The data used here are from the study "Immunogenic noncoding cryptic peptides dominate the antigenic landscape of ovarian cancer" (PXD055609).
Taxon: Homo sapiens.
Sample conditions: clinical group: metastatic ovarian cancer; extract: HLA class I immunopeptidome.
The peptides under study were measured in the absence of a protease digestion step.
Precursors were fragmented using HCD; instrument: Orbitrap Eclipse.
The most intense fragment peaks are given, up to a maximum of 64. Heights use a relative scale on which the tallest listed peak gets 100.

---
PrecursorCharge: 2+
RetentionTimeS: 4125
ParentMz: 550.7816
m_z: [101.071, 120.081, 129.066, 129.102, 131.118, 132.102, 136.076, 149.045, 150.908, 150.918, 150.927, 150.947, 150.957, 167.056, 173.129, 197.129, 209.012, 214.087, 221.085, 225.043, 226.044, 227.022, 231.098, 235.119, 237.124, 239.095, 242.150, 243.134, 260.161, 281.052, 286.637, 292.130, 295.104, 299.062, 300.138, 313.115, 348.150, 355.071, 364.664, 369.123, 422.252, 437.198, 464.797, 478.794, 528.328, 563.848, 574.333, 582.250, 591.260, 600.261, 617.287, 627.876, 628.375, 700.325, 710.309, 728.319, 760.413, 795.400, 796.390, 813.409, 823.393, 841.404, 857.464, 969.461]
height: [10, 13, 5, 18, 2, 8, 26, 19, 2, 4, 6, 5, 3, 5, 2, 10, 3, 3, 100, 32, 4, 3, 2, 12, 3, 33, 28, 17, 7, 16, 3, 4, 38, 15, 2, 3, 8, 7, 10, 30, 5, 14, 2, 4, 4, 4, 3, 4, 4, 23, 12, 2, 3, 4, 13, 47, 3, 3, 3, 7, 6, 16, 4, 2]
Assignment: HPMAYQLQL, near certain
Mods: none; Chemical formula: C50H77N13O13S; Theoretical neutral mass: 1099.5485 Da; Matched intensity: 37%; Cleavages seen: 6 of 8; Neutral mass: 1099.549 Da
Fragment ions:
Q immonium: 101.071
y1: 132.102
Y immonium: 136.076
b2: 235.119
y2-H2O: 242.150
y2-NH3: 243.134
y2: 260.161
PMA internal: 300.138
b3-H2O: 348.150
b6++: 364.664
b4: 437.198
b5-H2O: 582.250
PMAYQ internal: 591.260
b5: 600.261
a6: 700.325
b6-H2O: 710.309
b6: 728.319
a7: 813.409
b7-H2O: 823.393
b7: 841.404
b8: 969.461